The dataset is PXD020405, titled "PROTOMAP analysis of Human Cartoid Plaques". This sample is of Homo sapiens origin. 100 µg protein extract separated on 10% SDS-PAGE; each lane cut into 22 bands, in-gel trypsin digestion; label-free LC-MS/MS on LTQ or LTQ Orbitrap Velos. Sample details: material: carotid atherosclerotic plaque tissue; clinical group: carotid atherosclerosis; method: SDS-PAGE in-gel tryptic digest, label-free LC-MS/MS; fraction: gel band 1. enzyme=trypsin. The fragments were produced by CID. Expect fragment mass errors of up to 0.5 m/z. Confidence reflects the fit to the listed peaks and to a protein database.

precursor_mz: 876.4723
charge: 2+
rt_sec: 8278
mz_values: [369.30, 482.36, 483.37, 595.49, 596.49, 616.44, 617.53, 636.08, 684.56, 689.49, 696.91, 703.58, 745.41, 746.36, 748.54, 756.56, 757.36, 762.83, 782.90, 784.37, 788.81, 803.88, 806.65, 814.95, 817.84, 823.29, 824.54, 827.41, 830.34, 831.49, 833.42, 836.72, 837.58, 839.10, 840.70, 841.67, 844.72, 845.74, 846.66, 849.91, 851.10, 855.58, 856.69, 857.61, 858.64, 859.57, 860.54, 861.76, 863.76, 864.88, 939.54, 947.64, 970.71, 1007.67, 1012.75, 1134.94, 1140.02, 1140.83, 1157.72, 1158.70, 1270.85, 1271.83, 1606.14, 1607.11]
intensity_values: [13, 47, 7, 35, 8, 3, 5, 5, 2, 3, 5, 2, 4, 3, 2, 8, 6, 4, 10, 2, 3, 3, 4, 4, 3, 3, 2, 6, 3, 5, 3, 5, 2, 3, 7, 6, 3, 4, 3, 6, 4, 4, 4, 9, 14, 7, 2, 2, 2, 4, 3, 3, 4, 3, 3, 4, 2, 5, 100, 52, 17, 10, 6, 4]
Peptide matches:
* [Formyl]-IVQILPWEQNEQVK (confidence 90%)
Molecular formula: C80H126N20O24 | Monoisotopic mass: 1750.9254 Da | Error: +2.7 ppm | Explained intensity: 64% | Bond coverage: 7 of 13 | Source protein: Apolipoprotein B-100 (APOB, P04114) | Location: 577-590 | Protein's organism: Homo sapiens | Neutral mass: 1750.930 Da | Stretches of unproven order: I1-V2, P6-E8, N10-V13
Annotation: 369.30 is b3, 482.36 is b4, 483.37 is b4 isotope, 595.49 is b5, 596.49 is b5 isotope, 617.53 is y5, 636.08 is y10++, 745.41 is y6, 746.36 is y6 isotope, 756.56 is y12++, 857.61 is y7-NH3, 1007.67 is b8, 1157.72 is y9, 1158.70 is y9 isotope, 1270.85 is y10, 1271.83 is y10 isotope, 1606.14 is b13, 1607.11 is b13 isotope